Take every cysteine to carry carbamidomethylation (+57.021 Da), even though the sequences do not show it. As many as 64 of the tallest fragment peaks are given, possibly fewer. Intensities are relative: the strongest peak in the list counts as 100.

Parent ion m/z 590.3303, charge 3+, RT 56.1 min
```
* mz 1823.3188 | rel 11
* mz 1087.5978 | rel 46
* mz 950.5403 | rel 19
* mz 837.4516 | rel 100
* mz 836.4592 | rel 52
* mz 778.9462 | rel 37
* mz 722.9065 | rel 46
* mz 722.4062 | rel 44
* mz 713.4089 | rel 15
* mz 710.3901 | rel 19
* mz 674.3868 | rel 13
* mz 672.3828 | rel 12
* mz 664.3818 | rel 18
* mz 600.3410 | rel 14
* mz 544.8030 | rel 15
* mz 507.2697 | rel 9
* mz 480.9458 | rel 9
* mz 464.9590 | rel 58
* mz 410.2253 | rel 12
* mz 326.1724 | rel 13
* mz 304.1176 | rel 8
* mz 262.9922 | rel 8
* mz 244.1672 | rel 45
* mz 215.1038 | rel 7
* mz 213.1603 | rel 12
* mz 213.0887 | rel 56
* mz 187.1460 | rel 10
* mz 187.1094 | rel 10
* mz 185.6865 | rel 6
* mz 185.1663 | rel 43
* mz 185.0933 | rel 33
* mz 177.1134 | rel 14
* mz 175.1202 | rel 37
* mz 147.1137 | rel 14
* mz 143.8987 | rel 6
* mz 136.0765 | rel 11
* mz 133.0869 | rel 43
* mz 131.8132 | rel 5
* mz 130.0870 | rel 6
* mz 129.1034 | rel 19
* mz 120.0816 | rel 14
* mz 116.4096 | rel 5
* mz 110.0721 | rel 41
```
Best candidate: PDLTGVVHIYEELKR 0.99
Modifications: none
Chemical formula: C80H129N21O24
Cleavages seen: 8 of 14
Taxon: Homo sapiens
Residues whose order the peaks leave open: T4-V7, E11-K14
Fragment matches: 110.0721 = H immonium | 136.0765 = Y immonium | 175.1202 = y1 | 185.0933 = a2 | 213.0887 = b2 | 326.1724 = b3 | 410.2253 = b8 2+ | 674.3868 = y5 | 722.4062 = y12 2+ | 722.9065 = y12 2+ M+1 | 778.9462 = y13 2+ | 836.4592 = y14 2+ | 837.4516 = y6 | 950.5403 = y7 | 1087.5978 = y8

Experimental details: Derived from Homo sapiens. Tandem mass spectra were obtained by HCD.